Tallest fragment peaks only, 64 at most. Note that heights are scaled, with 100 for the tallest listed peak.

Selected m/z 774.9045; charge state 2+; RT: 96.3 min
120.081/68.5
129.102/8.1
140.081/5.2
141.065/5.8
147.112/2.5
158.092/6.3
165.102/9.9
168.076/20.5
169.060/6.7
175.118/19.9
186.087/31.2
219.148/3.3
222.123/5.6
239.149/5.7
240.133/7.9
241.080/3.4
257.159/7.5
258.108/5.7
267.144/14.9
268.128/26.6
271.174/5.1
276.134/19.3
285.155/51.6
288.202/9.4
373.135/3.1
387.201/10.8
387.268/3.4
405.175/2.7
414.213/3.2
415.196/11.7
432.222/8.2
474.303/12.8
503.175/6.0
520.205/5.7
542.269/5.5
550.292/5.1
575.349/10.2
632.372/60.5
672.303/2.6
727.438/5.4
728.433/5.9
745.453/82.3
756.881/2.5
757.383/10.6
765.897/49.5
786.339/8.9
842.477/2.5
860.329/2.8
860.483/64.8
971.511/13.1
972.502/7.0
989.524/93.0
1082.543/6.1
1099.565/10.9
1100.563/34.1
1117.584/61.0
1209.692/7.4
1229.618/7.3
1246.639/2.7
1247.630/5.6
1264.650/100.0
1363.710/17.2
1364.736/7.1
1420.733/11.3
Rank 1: QGVFQEDLGTSVLR
Estimated confidence: 0.99
Alternatives: none close
Mods: none; Monoisotopic mass: 1547.7944 Da; Precursor error: +0.0 ppm; Cleavages seen: 13 of 13
Identified fragments: 175.118 = y1+, 288.202 = y2+, 387.268 = y3+, 474.303 = y4+, 575.349 = y5+, 632.372 = y6+, 745.453 = y7+, 860.483 = y8+, 989.524 = y9+, 1117.584 = y10+, 1264.650 = y11+, 1363.710 = y12+, 1420.733 = y13+, 186.087 = b2+, 285.155 = b3+, 432.222 = b4+, 271.174 = y2-NH3+, 727.438 = y7-H2O+, 728.433 = y7-NH3+, 842.477 = y8-H2O+, 971.511 = y9-H2O+, 972.502 = y9-NH3+, 1099.565 = y10-H2O+, 1100.563 = y10-NH3+, 550.292 = y10-H2O++, 1246.639 = y11-H2O+, 1247.630 = y11-NH3+, 168.076 = b2-H2O+, 169.060 = b2-NH3+, 267.144 = b3-H2O+, 268.128 = b3-NH3+, 414.213 = b4-H2O+, 415.196 = b4-NH3+, 542.269 = b5-H2O+, 672.303 = b6-NH3+, 786.339 = b7-H2O+, 158.092 = a2+, 257.159 = a3+, 765.897 = precursor-H2O++, 258.108 = int(QE), 276.134 = int(FQ), 373.135 = int(QED), 405.175 = int(FQE), 520.205 = int(FQED), 120.081 = imm(F)

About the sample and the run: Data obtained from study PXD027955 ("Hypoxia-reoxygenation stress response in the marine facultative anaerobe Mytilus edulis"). Sample from Mytilus edulis. Cleaved with trypsin. Instrument: Q Exactive.